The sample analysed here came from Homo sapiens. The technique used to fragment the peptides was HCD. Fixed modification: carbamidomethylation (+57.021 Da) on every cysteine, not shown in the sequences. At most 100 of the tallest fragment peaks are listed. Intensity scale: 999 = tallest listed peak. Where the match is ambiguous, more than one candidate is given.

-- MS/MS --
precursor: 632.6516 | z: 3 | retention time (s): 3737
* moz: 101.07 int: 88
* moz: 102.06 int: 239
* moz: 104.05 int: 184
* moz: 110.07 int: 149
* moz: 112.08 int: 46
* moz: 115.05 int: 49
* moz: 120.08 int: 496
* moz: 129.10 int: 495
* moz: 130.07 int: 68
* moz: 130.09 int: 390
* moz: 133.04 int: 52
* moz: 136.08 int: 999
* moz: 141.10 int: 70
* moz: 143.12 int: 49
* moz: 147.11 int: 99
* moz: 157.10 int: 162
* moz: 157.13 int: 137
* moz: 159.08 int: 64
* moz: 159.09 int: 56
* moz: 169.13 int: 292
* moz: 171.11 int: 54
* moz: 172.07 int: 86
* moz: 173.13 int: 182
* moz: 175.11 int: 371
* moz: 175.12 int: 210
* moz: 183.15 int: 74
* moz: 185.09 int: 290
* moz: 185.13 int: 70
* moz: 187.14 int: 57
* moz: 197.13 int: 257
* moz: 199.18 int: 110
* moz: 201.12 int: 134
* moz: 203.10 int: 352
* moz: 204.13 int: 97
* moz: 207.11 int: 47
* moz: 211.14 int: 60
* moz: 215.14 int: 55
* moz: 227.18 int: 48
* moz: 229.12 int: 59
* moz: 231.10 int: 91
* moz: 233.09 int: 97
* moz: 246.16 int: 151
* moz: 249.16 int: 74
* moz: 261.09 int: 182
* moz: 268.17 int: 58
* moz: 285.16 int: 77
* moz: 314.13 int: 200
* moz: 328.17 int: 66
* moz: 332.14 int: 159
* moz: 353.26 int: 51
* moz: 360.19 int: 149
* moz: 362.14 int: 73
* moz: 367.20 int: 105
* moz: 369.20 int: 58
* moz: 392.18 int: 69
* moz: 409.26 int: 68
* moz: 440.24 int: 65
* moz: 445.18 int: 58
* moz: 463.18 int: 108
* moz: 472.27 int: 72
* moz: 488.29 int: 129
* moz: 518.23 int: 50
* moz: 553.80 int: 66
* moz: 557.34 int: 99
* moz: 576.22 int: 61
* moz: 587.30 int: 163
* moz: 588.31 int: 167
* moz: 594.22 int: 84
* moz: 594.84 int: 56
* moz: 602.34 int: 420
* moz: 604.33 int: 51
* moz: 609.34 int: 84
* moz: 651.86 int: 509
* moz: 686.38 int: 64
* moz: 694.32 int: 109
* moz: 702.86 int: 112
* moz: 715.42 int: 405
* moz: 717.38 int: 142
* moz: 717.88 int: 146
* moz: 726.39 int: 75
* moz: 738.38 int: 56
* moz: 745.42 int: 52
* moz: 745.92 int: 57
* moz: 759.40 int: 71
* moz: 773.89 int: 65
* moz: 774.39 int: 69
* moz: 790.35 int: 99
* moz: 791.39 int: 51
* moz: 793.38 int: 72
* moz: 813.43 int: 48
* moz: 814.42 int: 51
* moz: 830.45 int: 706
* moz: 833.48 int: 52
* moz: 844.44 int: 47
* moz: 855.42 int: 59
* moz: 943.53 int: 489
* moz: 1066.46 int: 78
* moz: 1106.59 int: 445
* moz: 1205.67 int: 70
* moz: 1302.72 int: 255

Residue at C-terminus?
N, that is, asparagine.

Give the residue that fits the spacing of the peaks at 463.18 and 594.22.
A residue mass of 131.04, that of methionine (M), matches the observed gap of 131.04.

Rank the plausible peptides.
TTEMMPVYLDLNKARN
ID confidence: confident, 99%

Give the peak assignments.
488.29 y4; 602.34 y5; 715.42 y6; 830.45 y7; 943.53 y8; 472.27 y8++; 1106.59 y9; 553.80 y9++; 1205.67 y10; 1302.72 y11; 651.86 y11++; 717.38 y12++; 203.10 b2; 332.14 b3; 463.18 b4; 594.22 b5; 790.35 b7; 115.05 y1-H2O; 813.43 y7-NH3; 774.39 y13-NH3++; 185.09 b2-H2O; 314.13 b3-H2O; 445.18 b4-H2O; 576.22 b5-H2O; 175.11 a2; 169.13 int. PV-CO; 197.13 int. PV; 201.12 int. LD-CO; 229.12 int. LD; 231.10 int. TE; 233.09 int. EM-CO; 261.09 int. EM; 328.17 int. MPV; 360.19 int. PVY; 362.14 int. TEM; 392.18 int. YLD; 588.31 int. PVYLD; 102.06 immonium E; 104.05 immonium M; 136.08 immonium Y; 717.88 y12++ 13C; 814.42 y7-NH3 13C

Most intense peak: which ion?
m/z 136.08 corresponds to immonium Y, i.e. the immonium ion of tyrosine.

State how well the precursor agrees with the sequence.
A theoretical m/z of 632.6500 puts the error at +2.6 ppm.

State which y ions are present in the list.
y4, y5, y6, y7, y8, y9, y10, y11 and y12.

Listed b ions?
b2, b3, b4, b5 and b7.